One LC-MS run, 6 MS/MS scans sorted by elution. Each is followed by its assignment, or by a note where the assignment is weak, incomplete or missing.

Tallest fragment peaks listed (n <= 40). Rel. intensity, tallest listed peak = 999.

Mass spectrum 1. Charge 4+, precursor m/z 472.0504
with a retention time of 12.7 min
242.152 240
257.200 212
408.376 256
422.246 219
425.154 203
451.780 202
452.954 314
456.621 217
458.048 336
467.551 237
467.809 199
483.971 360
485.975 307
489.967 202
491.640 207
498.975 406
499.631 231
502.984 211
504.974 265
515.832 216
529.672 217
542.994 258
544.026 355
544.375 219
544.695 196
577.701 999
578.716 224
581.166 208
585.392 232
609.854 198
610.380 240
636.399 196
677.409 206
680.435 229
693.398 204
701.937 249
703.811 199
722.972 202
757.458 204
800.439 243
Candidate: GPTQRFIKKKSIQIIK
How sure: probable
Elemental formula: C87H153N25O21
Cleavages seen: 4 of 15
Labelled peaks:
242.152 240 ?
257.200 212 ?
408.376 256 ?
422.246 219 ?
425.154 203 ?
451.780 202 ?
452.954 314 ?
456.621 217 ?
458.048 336 ?
467.551 237 precursor-H2O^4+
467.809 199 ?
483.971 360 ?
485.975 307 ?
489.967 202 ?
491.640 207 ?
498.975 406 ?
499.631 231 ?
502.984 211 ?
504.974 265 b13^3+
515.832 216 ?
529.672 217 ?
542.994 258 ?
544.026 355 y13^3+
544.375 219 ?
544.695 196 ?
577.701 999 y14^3+
578.716 224 ?
581.166 208 ?
585.392 232 ?
609.854 198 ?
610.380 240 ?
636.399 196 ?
677.409 206 ?
680.435 229 ?
693.398 204 ?
701.937 249 ?
703.811 199 ?
722.972 202 ?
757.458 204 ?
800.439 243 b7

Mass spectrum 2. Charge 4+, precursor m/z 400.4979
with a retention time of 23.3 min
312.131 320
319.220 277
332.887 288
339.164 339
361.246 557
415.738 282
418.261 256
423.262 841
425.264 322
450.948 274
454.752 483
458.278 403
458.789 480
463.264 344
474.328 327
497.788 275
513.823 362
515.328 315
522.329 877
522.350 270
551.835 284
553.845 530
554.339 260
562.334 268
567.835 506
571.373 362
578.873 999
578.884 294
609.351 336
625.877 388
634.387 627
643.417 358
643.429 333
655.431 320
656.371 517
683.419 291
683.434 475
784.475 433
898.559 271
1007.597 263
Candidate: SQVQLKGRDLLTLK
How sure: probable
Elemental formula: C70H127N21O21
Cleavages seen: 5 of 13
Species: Mus musculus
Labelled peaks:
312.131 320 ?
319.220 277 ?
332.887 288 ?
339.164 339 ?
361.246 557 y3
415.738 282 ?
418.261 256 ?
423.262 841 ?
425.264 322 ?
450.948 274 ?
454.752 483 ?
458.278 403 y8^2+
458.789 480 ?
463.264 344 ?
474.328 327 y4
497.788 275 ?
513.823 362 y9-NH3^2+
515.328 315 ?
522.329 877 y9^2+
522.350 270 ?
551.835 284 ?
553.845 530 ?
554.339 260 ?
562.334 268 ?
567.835 506 ?
571.373 362 ?
578.873 999 y10^2+
578.884 294 ?
609.351 336 ?
625.877 388 ?
634.387 627 y11-NH3^2+
643.417 358 ?
643.429 333 ?
655.431 320 ?
656.371 517 ?
683.419 291 ?
683.434 475 y12-H2O^2+
784.475 433 ?
898.559 271 ?
1007.597 263 ?

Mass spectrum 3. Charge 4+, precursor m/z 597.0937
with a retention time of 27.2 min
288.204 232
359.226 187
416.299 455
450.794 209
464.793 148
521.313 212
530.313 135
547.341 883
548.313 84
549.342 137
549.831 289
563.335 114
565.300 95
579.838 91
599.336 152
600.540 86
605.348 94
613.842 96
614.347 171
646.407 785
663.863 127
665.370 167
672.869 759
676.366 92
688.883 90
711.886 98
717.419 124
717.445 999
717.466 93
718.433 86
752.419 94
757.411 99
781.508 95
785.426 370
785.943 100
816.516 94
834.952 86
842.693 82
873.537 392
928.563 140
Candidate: FANKRVLVETEGPAGVAVMKLR
How sure: secure
Elemental formula: C106H181N31O29S
Cleavages seen: 11 of 21
Species: Mus musculus
Labelled peaks:
288.204 232 y2
359.226 187 y6^2+
416.299 455 y3
450.794 209 ?
464.793 148 b8^2+
521.313 212 y10^2+
530.313 135 y4-NH3
547.341 883 y4
548.313 84 ?
549.342 137 ?
549.831 289 y11^2+
563.335 114 ?
565.300 95 ?
579.838 91 b10^2+
599.336 152 b5-H2O
600.540 86 ?
605.348 94 y12-H2O^2+
613.842 96 ?
614.347 171 y12^2+
646.407 785 y5
663.863 127 b12-H2O^2+
665.370 167 ?
672.869 759 b12^2+
676.366 92 ?
688.883 90 ?
711.886 98 ?
717.419 124 ?
717.445 999 y6
717.466 93 ?
718.433 86 ?
752.419 94 ?
757.411 99 ?
781.508 95 ?
785.426 370 b15^2+
785.943 100 ?
816.516 94 y7
834.952 86 b16^2+
842.693 82 ?
873.537 392 y8
928.563 140 ?

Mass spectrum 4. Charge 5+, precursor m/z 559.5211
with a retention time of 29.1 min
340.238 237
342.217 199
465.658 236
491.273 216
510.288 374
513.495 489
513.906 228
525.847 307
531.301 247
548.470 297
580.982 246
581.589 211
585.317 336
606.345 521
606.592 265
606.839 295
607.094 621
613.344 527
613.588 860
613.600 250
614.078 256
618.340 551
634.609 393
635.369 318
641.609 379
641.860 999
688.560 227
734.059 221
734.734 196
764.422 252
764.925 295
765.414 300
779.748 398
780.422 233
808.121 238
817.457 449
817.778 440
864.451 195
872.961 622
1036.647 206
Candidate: STRIPKPSRDELFTDTKARHLLVL
How sure: probable
Elemental formula: C124H209N37O36
Cleavages seen: 6 of 23
Species: Mus musculus
Labelled peaks:
340.238 237 ?
342.217 199 b6^2+
465.658 236 ?
491.273 216 ?
510.288 374 ?
513.495 489 ?
513.906 228 ?
525.847 307 y9^2+
531.301 247 ?
548.470 297 ?
580.982 246 ?
581.589 211 ?
585.317 336 ?
606.345 521 ?
606.592 265 ?
606.839 295 ?
607.094 621 ?
613.344 527 ?
613.588 860 ?
613.600 250 ?
614.078 256 ?
618.340 551 ?
634.609 393 ?
635.369 318 ?
641.609 379 ?
641.860 999 ?
688.560 227 ?
734.059 221 b19^3+
734.734 196 ?
764.422 252 b13^2+
764.925 295 b13^2+ iso1
765.414 300 ?
779.748 398 b20^3+
780.422 233 ?
808.121 238 ?
817.457 449 b21^3+
817.778 440 ?
864.451 195 ?
872.961 622 ?
1036.647 206 ?

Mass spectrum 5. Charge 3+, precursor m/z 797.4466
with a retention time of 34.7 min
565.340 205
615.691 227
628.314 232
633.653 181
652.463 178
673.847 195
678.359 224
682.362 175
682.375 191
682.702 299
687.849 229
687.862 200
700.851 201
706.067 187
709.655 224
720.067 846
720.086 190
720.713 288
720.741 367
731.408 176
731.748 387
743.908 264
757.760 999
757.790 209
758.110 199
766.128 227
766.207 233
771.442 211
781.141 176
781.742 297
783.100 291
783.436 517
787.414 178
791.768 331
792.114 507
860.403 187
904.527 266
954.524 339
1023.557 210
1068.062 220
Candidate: TPKTQFSGLRQELPPQVHLLT
How sure: uncertain
Labelled peaks:
565.340 205 ?
615.691 227 ?
628.314 232 ?
633.653 181 ?
652.463 178 ?
673.847 195 ?
678.359 224 b12-H2O^2+
682.362 175 ?
682.375 191 ?
682.702 299 ?
687.849 229 ?
687.862 200 ?
700.851 201 ?
706.067 187 ?
709.655 224 ?
720.067 846 ?
720.086 190 ?
720.713 288 ?
720.741 367 ?
731.408 176 y19^3+
731.748 387 y19^3+ iso1
743.908 264 b13^2+
757.760 999 ?
757.790 209 ?
758.110 199 ?
766.128 227 ?
766.207 233 ?
771.442 211 ?
781.141 176 ?
781.742 297 ?
783.100 291 ?
783.436 517 b14-H2O^2+
787.414 178 ?
791.768 331 precursor-NH3^3+
792.114 507 ?
860.403 187 ?
904.527 266 y8
954.524 339 b17^2+
1023.557 210 y18-H2O^2+
1068.062 220 ?

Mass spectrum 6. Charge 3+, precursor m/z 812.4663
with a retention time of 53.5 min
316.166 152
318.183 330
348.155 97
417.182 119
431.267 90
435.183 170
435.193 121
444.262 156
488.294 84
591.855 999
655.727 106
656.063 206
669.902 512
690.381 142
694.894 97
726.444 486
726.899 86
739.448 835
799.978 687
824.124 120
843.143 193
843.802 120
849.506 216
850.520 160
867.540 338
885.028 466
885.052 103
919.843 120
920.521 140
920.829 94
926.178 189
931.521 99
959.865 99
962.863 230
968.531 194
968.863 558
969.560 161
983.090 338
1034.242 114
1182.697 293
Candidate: GFEHPVAVFLGVPFAKPPLGSLR
How sure: probable
Elemental formula: C118H179N29O27
Cleavages seen: 9 of 22
Species: Mus musculus
Labelled peaks:
316.166 152 PFA internal
318.183 330 AVF internal
348.155 97 ?
417.182 119 ?
431.267 90 AVFL internal
435.183 170 ?
435.193 121 ?
444.262 156 PFAK internal
488.294 84 ?
591.855 999 y11^2+
655.727 106 ?
656.063 206 ?
669.902 512 y13^2+
690.381 142 ?
694.894 97 ?
726.444 486 y14^2+
726.899 86 ?
739.448 835 y7
799.978 687 y15^2+
824.124 120 ?
843.143 193 ?
843.802 120 ?
849.506 216 y16^2+
850.520 160 y8-NH3
867.540 338 y8
885.028 466 y17^2+
885.052 103 ?
919.843 120 ?
920.521 140 ?
920.829 94 ?
926.178 189 ?
931.521 99 ?
959.865 99 ?
962.863 230 ?
968.531 194 ?
968.863 558 ?
969.560 161 ?
983.090 338 y19^2+
1034.242 114 ?
1182.697 293 y11

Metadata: The origin of the sample is Mus musculus. Sample conditions: material: liver; extract: endogenous peptide extract. Was there a digestion step? No, the peptides were measured without protease treatment. Measured on timsTOF HT.